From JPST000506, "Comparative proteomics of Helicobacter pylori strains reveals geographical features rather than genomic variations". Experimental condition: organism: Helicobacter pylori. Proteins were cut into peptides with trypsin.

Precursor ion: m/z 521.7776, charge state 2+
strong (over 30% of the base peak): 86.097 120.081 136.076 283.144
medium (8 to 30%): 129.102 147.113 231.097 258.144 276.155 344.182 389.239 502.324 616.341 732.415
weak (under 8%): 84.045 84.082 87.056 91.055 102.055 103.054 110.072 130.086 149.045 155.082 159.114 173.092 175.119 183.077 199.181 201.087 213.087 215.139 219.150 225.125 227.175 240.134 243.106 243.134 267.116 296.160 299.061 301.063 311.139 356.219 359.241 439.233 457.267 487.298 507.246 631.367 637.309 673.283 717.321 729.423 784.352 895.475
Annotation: y1+ 147.113, y2+ 276.155, y3+ 389.239, y4+ 502.324, y5+ 631.367, y6+ 732.415, y7+ 895.475, b2+ 311.139, y1-H2O+ 129.102, y1-NH3+ 130.086, y2-H2O+ 258.144, y7-H2O++ 439.233, a2+ 283.144, internal II-CO 199.181, internal TE-H2O 213.087, internal EI-CO 215.139, internal EI-H2O 225.125, internal II 227.175, internal TE 231.097, internal EI 243.134, internal TEI 344.182, internal EII 356.219, internal TEII 457.267, internal YTEI 507.246, immonium E-H2O 84.045, immonium K-NH3 84.082, immonium L/I 86.097, immonium E 102.055, immonium F 120.081, immonium Y 136.076
Candidate: FYTEIIEK
Match confidence: 50%
Other candidates: FYTEILEK, probability 50%
I/L variants: identical fragment masses.
Precursor neutral mass: 1041.541 Da
Probably co-isolated: EALIEQAIR (2+, m/z 521.80): y1+ 175.119, b2+ 201.087, y3+ 359.241, y4+ 487.298, y5+ 616.341, y6+ 729.423